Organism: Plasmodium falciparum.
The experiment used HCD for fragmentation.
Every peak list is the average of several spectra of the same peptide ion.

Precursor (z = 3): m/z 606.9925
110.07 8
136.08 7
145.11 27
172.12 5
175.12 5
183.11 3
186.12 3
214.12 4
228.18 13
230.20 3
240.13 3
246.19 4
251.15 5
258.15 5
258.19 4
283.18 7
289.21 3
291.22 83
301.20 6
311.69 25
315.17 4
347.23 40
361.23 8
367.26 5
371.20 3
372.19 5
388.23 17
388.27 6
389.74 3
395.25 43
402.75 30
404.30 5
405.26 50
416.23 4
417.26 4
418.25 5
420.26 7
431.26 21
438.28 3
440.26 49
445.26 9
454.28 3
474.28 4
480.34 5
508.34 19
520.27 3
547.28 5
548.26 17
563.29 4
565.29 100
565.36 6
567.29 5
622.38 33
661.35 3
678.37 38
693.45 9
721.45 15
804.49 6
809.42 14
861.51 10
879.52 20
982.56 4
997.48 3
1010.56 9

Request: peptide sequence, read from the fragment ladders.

The 3+ precursor at m/z 606.9925 corresponds to a neutral mass of 1817.956 Da.

Start at 19.018 (water plus a proton) and follow the y series from the C-terminus:
y1 291.22: +272.20 = K(+144.10)
y2 405.26: +114.04 = N
y(n) 565.29: +160.03 = perhaps C + G (order unknown)
y(n) 678.37: +113.08 = L/I
y(n) 809.42: +131.05 = M
y(n) 997.48: +188.06 = perhaps G + M, or S + T (order unknown)
What is left from the last y ion to MH+: 821.48 = a gap, left open

Start at 1.007 (a proton) and follow the b series from the N-terminus:
b1 258.19: +257.18 = L/I with the terminal +144.10
b2 395.25: +137.06 = H
b3 508.34: +113.09 = L/I
b4 565.36: +57.02 = G
b5 622.38: +57.02 = G
b6 721.45: +99.07 = V
b8 879.52: +158.07 = perhaps A + S, or G + T (order unknown)
b9 1010.56: +131.04 = M

Between the cleavages of b 721.45 and y 997.48, by the precursor mass: 101.04 = T
Between the cleavages of b 879.52 and y 997.48, by the precursor mass: 57.03 = G

That gives [+144.1021]-LHLGGVTGMML[160.03 Da]NK[+144.1021]; these steps do not settle the rest. Leu and Ile weigh the same, so both are written L.

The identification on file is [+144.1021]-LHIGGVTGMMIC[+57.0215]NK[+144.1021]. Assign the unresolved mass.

C[+57.0215] weighs 160.031, for the gap of 160.03.
Whole peptide: calculated 1817.956 Da, measured 1817.956.

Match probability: 99%
Matched peaks: y1 +K[+144.1021] = 291.22; y2 +N = 405.26; y3 +C[+57.0215] = 565.29; y4 +I = 678.37; y5 +M = 809.42; y7 +GM = 997.48; b1 +[+144.1021]-L = 258.19; b2 +H = 395.25; b3 +I = 508.34; b4 +G = 565.36; b4++ = 283.18; b5 +G = 622.38; b5++ = 311.69; b6 +V = 721.45; b6++ = 361.23; b8 +TG = 879.52; b8++ = 440.26; b9 +M = 1010.56; y2-NH3 = 388.23; y3-H2O = 547.28; y3-NH3 = 548.26; y4-NH3 = 661.35; b7-H2O = 804.49; b7-H2O++ = 402.75; b8-H2O = 861.51; b8-H2O++ = 431.26; a1 = 230.20; a2 = 367.26; a3 = 480.34; a6 = 693.45; a9 = 982.56; int GGV = 214.12; int GVT-H2O = 240.13; int HI = 251.15; int GVT = 258.15; int GGVT = 315.17; imm. H = 110.07; intact tag = 145.11